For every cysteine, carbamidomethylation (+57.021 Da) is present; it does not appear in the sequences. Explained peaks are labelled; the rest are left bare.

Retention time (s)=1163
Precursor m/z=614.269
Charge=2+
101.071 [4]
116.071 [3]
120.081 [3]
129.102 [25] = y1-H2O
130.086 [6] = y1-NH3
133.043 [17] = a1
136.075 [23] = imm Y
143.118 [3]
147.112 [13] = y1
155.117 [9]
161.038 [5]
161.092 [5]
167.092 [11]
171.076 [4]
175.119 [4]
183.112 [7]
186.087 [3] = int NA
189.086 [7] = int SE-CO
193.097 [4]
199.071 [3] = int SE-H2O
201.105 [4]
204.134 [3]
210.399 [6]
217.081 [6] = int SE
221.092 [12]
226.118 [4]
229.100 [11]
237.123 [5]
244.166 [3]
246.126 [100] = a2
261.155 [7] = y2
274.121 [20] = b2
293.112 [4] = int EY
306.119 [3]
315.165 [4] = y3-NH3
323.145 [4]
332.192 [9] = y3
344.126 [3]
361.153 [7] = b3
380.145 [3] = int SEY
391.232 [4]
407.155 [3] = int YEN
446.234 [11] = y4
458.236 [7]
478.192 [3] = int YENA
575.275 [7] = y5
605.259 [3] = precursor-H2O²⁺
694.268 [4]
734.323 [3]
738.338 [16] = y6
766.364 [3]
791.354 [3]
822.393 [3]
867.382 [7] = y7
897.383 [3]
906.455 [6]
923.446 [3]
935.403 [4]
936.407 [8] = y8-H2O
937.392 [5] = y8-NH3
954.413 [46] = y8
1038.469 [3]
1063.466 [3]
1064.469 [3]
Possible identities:
1) CLSEYENANK [99%]
Modified residues: only the fixed ones
Calculated mass: 1226.5238 Da
Explained intensity: 68%
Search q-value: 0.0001
Source protein: Sorting nexin (LOC116301225, A0A6P8IHR3)
Location: 313-322
Neutral mass: 1226.523 Da
Order not shown by the fragments: C1-L2

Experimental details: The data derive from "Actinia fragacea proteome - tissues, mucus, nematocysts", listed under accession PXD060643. Biological source: Actinia fragacea. Proteolytic enzyme: trypsin. The mass spectrometer used for acquisition was Q Exactive HF.